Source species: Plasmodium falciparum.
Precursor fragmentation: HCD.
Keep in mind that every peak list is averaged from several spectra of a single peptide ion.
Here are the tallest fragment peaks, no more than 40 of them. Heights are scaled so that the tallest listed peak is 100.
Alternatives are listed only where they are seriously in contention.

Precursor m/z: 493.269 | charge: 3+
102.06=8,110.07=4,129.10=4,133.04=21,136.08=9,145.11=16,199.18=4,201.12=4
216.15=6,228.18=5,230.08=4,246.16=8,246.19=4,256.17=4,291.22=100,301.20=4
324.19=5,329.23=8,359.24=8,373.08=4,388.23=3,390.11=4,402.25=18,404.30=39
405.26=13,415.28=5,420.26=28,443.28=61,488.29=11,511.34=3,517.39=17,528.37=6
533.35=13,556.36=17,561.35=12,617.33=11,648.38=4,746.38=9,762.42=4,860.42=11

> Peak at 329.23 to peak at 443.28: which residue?
Difference 114.05, in line with asparagine (N) (residue mass 114.04).

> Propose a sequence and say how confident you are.
1) [+144.1021]-ALNIC[+57.0215]NDLEK[+144.1021], probability 0.99

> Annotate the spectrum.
{"immonium E": 102.06, "immonium C(cam)": 133.04, "intact tag": 145.11, "b1": 216.15, "int ND": 230.08, "y1": 291.22, "b2": 329.23, "int C[+57.0215]ND": 390.11, "y2-H2O": 402.25, "a3": 415.28, "y2": 420.26, "b3": 443.28, "a4": 528.37, "y3": 533.35, "b4": 556.36, "y4": 648.38, "y5": 762.42}

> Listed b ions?
b1, b2, b3 and b4.

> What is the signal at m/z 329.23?
m/z 329.23 is labelled b2, which refers to the first 2 residues (AL), charge 1+.

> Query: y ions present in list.
y1, y2, y3, y4 and y5.